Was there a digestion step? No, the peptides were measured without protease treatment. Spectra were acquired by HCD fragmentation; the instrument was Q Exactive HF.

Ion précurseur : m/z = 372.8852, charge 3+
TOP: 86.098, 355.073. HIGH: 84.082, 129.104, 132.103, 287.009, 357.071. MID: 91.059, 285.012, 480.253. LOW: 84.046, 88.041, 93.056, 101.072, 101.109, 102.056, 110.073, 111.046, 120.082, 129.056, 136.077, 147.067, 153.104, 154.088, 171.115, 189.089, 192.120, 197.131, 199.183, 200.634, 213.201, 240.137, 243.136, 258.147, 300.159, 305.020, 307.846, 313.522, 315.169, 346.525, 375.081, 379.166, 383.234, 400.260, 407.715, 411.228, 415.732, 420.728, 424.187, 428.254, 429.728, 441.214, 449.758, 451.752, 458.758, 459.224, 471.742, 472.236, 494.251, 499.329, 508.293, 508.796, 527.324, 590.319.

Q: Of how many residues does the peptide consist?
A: 10 residues in total.

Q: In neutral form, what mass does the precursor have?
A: With 1.00728 as the proton mass, (m/z − 1.00728) × 3 = 1115.634 Da.

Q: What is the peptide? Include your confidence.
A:
1) KEGIVKQDSL (almost certain)

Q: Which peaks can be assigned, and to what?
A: imm(E-H2O) 84.046, imm(K-NH3) 84.082, imm(L/I) 86.098, imm(D) 88.041, imm(Q) 101.072, a1 101.109, imm(E) 102.056, y1 132.103, b2-H2O 240.137, b2 258.147, int(EGI) 300.159, b3 315.169, b7-H2O++ 383.234, a4 400.260, b4-NH3 411.228, b4 428.254, b8++ 449.758, int(KQDS) 459.224, a5 499.329, b5 527.324, y5 590.319

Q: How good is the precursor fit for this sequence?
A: Taking 372.8802 as the calculated m/z, the error equals +13.5 ppm.

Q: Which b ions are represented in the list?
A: b2, b3, b4, b5 and b8.